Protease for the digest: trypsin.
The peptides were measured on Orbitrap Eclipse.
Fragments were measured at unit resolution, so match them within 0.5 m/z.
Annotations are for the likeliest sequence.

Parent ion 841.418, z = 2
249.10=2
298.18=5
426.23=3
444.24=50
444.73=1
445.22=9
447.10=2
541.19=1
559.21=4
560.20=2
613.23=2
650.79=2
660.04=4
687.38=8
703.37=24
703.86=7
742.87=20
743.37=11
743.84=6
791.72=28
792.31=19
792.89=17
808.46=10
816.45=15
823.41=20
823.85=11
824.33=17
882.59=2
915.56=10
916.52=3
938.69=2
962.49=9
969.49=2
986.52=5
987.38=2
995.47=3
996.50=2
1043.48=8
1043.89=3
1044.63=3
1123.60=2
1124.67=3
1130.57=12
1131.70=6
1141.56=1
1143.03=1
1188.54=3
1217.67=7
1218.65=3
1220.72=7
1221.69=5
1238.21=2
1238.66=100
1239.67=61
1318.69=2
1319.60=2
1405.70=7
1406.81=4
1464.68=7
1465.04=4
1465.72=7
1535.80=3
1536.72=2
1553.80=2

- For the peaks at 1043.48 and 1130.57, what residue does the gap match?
  They sit 87.09 apart, and that matches serine (S) (residue mass 87.03).

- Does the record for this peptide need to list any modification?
  No, none.

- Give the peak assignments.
  444.24 y4, 559.21 y5 +D, 687.38 y6 +K, 816.45 y7 +E, 915.56 y8 +V, 986.52 y9 +A, 1043.48 y10 +G, 1130.57 y11 +S, 1217.67 y12 +S, 660.04 y13^2 +T, 1405.70 y14 +S, 703.37 y14^2, 995.47 b10, 1123.60 b11 +K, 1238.66 b12 +D, 1464.68 b14 +PE, 1535.80 b15 +A, 426.23 y4-H2O, 969.49 y9-NH3, 650.79 y13-H2O^2, 1220.72 b12-H2O, 249.10 a2, 560.20 y5 M+1, 916.52 y8 M+1, 987.38 y9 M+1, 996.50 b10 M+1, 1131.70 y11 M+1, 1218.65 y12 M+1, 1239.67 b12 M+1, 1406.81 y14 M+1, 1536.72 b15 M+1

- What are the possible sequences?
  YLSTSSGAVEKDPEAK
Probability: 0.99
Also possible: n/a

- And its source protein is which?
  Putative ATP-dependent RNA helicase YLR419W (YLR419W, Q06698), residues 1227 to 1242.

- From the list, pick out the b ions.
  b10, b11, b12, b14 and b15.

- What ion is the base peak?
  Ion b12 is the peak at m/z 1238.66: the first 12 residues (YLSTSSGAVEKD), charge 1+.